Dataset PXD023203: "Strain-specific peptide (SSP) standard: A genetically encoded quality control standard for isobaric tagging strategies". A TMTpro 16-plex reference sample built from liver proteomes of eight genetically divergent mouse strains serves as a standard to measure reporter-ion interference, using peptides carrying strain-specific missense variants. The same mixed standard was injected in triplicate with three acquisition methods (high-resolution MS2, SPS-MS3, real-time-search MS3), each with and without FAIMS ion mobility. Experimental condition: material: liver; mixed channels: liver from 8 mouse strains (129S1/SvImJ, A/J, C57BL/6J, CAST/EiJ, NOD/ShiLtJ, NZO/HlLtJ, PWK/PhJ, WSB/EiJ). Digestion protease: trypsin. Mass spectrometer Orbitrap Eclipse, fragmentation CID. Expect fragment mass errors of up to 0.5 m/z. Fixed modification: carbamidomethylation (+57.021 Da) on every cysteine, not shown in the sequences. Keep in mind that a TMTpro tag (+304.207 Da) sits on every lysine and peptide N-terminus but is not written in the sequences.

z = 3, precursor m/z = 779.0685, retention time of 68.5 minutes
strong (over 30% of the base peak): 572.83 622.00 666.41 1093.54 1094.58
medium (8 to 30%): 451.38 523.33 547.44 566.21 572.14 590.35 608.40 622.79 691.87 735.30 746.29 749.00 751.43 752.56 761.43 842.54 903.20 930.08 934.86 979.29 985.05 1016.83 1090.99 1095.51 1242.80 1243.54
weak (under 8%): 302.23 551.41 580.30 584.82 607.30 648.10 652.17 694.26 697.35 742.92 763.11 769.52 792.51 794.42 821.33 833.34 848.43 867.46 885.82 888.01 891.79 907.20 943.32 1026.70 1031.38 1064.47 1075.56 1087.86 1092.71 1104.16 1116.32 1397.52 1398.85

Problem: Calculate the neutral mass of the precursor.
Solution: 2334.184 Da, which is the difference m/z − 1.00728 multiplied by 3.

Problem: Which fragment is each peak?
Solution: 451.38 [y1]; 566.21 [y2]; 867.46 [y4]; 1093.54 [y6]; 547.44 [y6 2+]; 842.54 [y11 2+]; 572.14 [b7 2+]; 1242.80 [b8]; 622.00 [b8 2+]; 792.51 [b11 2+]; 1075.56 [y6-H2O]; 735.30 [b10 2+ or y3-NH3]; 1094.58 [y6 isotope]

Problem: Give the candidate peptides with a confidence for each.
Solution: PHLM(ox)SQEVPEDWDK
Chance of being right: 90%
Runners-up: P(ox)HLMSQEVPEDWDK - 10%
The peaks do not settle the modification site.

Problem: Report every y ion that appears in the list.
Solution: y1, y2, y4, y6 and y11.